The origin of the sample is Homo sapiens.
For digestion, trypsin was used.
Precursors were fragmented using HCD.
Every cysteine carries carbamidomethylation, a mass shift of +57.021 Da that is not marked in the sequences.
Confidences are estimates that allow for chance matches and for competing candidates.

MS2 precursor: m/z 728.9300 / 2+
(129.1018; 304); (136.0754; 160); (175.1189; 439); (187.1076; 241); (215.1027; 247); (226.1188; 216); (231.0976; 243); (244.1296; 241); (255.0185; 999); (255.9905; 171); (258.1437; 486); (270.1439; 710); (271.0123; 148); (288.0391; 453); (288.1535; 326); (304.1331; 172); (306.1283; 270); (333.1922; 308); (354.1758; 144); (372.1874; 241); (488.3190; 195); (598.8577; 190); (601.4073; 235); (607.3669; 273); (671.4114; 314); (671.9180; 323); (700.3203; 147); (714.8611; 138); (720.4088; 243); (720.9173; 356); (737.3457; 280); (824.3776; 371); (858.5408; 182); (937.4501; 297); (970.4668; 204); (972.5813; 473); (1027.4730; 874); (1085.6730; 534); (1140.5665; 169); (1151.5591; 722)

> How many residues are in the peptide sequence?
The peptide has 12 residues.

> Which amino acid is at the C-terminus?
It is arginine (R).

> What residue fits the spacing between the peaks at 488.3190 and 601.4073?
The gap comes to 113.0883. The residue that fits is leucine or isoleucine (L/I), residue mass 113.0841.

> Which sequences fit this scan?
DKQLNEKISLLR (0.99)

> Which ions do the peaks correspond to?
y9 = 1085.6730, y8 = 972.5813, y1 = 175.1189, y11++ 13C = 671.9180, y11++ = 671.4114, y10++ = 607.3669, precursor-NH3++ = 720.4088, b3 = 372.1874, b2 = 244.1296, y5 = 601.4073, b2-H2O = 226.1188, y4 = 488.3190, y10-NH3++ = 598.8577, y7 = 858.5408, b3-H2O = 354.1758

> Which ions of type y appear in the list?
y1, y4, y5, y7, y8, y9, y10 and y11.

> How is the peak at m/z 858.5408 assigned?
The ion y7 accounts for m/z 858.5408: the last 7 residues (EKISLLR), charge 1+.